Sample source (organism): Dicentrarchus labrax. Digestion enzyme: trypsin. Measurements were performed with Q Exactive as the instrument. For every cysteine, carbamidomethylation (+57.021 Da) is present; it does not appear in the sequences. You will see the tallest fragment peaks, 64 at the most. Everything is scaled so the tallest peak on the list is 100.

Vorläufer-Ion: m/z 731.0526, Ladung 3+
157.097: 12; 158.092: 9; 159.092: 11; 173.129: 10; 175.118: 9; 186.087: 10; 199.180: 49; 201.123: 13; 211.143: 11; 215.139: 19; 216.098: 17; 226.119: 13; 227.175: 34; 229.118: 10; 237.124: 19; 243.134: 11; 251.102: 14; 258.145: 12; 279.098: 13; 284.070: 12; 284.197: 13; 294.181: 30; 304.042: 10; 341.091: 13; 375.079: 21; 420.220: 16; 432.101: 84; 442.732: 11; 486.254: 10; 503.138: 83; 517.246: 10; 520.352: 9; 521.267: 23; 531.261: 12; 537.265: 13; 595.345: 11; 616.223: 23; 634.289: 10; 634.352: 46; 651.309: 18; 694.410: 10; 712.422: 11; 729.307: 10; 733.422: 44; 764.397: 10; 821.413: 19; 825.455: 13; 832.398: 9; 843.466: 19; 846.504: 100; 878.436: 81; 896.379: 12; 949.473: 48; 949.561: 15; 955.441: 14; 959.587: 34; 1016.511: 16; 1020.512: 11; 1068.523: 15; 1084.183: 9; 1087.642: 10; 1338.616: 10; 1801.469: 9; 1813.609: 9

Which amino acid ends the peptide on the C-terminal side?
Lysine, written K.

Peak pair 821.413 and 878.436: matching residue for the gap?
Spacing 57.023 -> glycine (G), residue mass 57.021.

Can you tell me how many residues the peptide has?
Its length is 21 residues.

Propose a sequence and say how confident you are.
{"LLGVETVMLTNAAGGLNQDFK": 0.99}

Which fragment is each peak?
mz,ion
294.181,y2
537.265,y4
651.309,y5
764.397,y6
821.413,y7
878.436,y8
949.473,y9
1020.512,y10
227.175,b2
284.197,b3
712.422,b7
843.466,b8
595.345,b6-H2O
694.410,b7-H2O
825.455,b8-H2O
199.180,a2
186.087,int. AGG

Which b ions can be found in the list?
b2, b3, b7 and b8.

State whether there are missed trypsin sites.
Missed cleavages: none.